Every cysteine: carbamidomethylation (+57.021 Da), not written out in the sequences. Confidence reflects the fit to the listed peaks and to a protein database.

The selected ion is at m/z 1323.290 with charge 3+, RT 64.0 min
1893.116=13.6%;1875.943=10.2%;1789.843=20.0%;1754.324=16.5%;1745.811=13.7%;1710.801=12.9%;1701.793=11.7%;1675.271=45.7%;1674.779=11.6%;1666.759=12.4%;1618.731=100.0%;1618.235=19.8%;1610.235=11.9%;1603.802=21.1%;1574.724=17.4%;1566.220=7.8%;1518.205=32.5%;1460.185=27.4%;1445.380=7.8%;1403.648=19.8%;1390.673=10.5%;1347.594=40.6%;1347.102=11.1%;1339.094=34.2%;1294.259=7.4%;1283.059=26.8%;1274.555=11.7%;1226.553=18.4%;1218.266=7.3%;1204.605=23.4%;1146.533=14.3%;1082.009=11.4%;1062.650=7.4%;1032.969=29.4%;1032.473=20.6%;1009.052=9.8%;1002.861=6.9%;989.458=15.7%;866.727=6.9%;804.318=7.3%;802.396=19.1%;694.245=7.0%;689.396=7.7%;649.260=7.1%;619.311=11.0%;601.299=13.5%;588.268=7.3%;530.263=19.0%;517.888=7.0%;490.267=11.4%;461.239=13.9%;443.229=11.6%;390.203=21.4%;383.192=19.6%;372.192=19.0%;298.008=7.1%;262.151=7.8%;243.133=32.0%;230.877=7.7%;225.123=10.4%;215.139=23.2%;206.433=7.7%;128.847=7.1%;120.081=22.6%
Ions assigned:
- F immonium, 120.081
- a2, 215.139
- b2-H2O, 225.123
- b2, 243.133
- y2, 262.151
- b3-H2O, 372.192
- b3, 390.203
- b4-H2O, 443.229
- b4, 461.239
- b5-H2O, 530.263
- b6-H2O, 601.299
- b6, 619.311
- y6, 689.396
- y15^2, 802.396
- y19^2, 1032.473
- y19^2+i, 1032.969
- y20^2, 1082.009
- y11, 1204.605
- y23-NH3^2, 1274.555
- y23^2, 1283.059
- y24^2, 1347.102
- y24^2+i, 1347.594
- y13, 1390.673
- y25^2, 1403.648
- y26^2, 1460.185
- y28-NH3^2, 1566.220
- y28^2, 1574.724
- y15, 1603.802
- y29^2, 1618.235
- y29^2+i, 1618.731
- y30^2, 1674.779
- y30^2+i, 1675.271
- y16-NH3, 1701.793
Sequence: ELFASALSNDLLQNCQVSEEDGRGEPAMESSQIVSR with an M+1 precursor
Chance of being right: 75%
Alternative assignments: ELFASALSN(deam)DLLQNCQVSEEDGRGEPAMESSQIVSR (10%)
Source protein: Pericentriolar material 1 protein (PCM1, Q15154)
Position in protein: 173-208
Organism: Homo sapiens

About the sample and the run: The sample analysed here came from Homo sapiens. Protein digestion was performed with trypsin. Fragmentation | HCD.